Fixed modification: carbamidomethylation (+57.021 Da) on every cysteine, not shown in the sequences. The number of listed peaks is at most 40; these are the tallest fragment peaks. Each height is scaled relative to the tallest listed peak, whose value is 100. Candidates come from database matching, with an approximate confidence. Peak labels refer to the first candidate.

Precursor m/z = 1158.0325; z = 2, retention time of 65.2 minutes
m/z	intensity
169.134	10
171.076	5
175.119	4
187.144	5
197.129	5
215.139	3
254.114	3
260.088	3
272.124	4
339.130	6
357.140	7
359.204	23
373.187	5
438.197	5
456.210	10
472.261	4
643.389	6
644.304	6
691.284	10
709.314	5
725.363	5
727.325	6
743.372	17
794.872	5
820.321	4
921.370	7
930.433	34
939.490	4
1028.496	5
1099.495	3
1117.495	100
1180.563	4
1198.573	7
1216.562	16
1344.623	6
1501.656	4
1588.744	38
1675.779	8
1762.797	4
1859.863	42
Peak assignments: y1 +R at 175.119, y3 +PS at 359.204, y6 +GCD at 691.284, y7 +E at 820.321, y8 +T at 921.370, y10 +PV at 1117.495, y11 +V at 1216.562, y12 +Q at 1344.623, y14 +PF at 1588.744, y14^2 at 794.872, y15 +S at 1675.779, y16 +S at 1762.797, y17 +P at 1859.863, y17^2 at 930.433, y19^2 +PV at 1028.496, b3 +DGS at 260.088, b4 +P at 357.140, b5 +V at 456.210, b8 +PSS at 727.325, b12 at 1198.573, b4-18 at 339.130, b5-18 at 438.197, b8-18 at 709.314, b12-18 at 1180.563, int PV-28 at 169.134, int PV at 197.129, int PSS-18 at 254.114, int PSS at 272.124, int PFQ at 373.187, int PSSPFQ at 644.304
Plausible peptides:
1) DGSPVPSSPFQVPVTEGCDPSR [confident]
Mods: only the fixed ones
Chemical formula: C98H151N27O36S
Bonds covered: 14 of 21
Neutral mass: 2314.050 Da

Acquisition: The sample was taken from Homo sapiens. Recorded for this sample: material: lung tissue; clinical group: lung adenocarcinoma tumor; method: nanoLC-MS/MS, Q Exactive Plus, data-dependent, label-free. For these spectra the fragmentation method was HCD.